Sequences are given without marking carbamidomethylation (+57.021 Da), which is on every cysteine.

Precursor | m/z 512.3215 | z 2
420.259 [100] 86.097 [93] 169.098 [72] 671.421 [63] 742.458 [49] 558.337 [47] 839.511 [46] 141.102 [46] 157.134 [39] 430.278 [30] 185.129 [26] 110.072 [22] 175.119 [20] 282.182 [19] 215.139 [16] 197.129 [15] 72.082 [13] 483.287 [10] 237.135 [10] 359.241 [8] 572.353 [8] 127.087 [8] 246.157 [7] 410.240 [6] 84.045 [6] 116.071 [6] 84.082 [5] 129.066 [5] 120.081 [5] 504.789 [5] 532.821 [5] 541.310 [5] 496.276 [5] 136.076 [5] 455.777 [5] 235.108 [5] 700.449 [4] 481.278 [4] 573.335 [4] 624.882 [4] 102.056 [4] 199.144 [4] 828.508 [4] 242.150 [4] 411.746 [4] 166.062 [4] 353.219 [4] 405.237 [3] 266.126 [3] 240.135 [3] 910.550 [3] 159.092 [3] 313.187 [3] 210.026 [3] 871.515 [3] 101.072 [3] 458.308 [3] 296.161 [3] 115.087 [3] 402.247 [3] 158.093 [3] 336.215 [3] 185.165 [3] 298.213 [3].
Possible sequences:
* IAPALQALAR [high]
Error: +4.7 ppm | Share of listed intensity explained: 78% | Measured neutral mass: 1022.628 Da
Annotation:
420.259 [100](y8^2) 86.097 [93](L/I immonium) 169.098 [72](int AP) 671.421 [63](y6) 742.458 [49](y7) 558.337 [47](y5) 839.511 [46](y8) 141.102 [46](int AP-28) 157.134 [39](a2) 430.278 [30](y4) 185.129 [26](b2) 110.072 [22](unknown) 175.119 [20](y1) 282.182 [19](b3) 215.139 [16](unknown) 197.129 [15](unknown) 72.082 [13](unknown) 483.287 [10](unknown) 237.135 [10](unknown) 359.241 [8](y3) 572.353 [8](unknown) 127.087 [8](unknown) 246.157 [7](y2) 410.240 [6](int PALQ) 84.045 [6](Q-17 immonium) 116.071 [6](unknown) 84.082 [5](unknown) 129.066 [5](unknown) 120.081 [5](unknown) 504.789 [5](unknown) 532.821 [5](unknown) 541.310 [5](y5-17) 496.276 [5](unknown) 136.076 [5](unknown) 455.777 [5](y9^2) 235.108 [5](unknown) 700.449 [4](unknown) 481.278 [4](int PALQA) 573.335 [4](unknown) 624.882 [4](unknown) 102.056 [4](unknown) 199.144 [4](unknown) 828.508 [4](unknown) 242.150 [4](int LQ) 411.746 [4](y8-17^2) 166.062 [4](unknown) 353.219 [4](b4) 405.237 [3](unknown) 266.126 [3](unknown) 240.135 [3](int APA) 910.550 [3](y9) 159.092 [3](unknown) 313.187 [3](int ALQ) 210.026 [3](unknown) 871.515 [3](unknown) 101.072 [3](Q immonium) 458.308 [3](unknown) 296.161 [3](unknown) 115.087 [3](unknown) 402.247 [3](unknown) 158.093 [3](y1-17) 336.215 [3](y6^2) 185.165 [3](unknown) 298.213 [3](unknown).

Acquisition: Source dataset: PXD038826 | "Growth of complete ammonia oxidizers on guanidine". Sample: Candidatus Nitrospira inopinata. Protease used: trypsin. Which instrument and fragmentation? Q Exactive HF and HCD.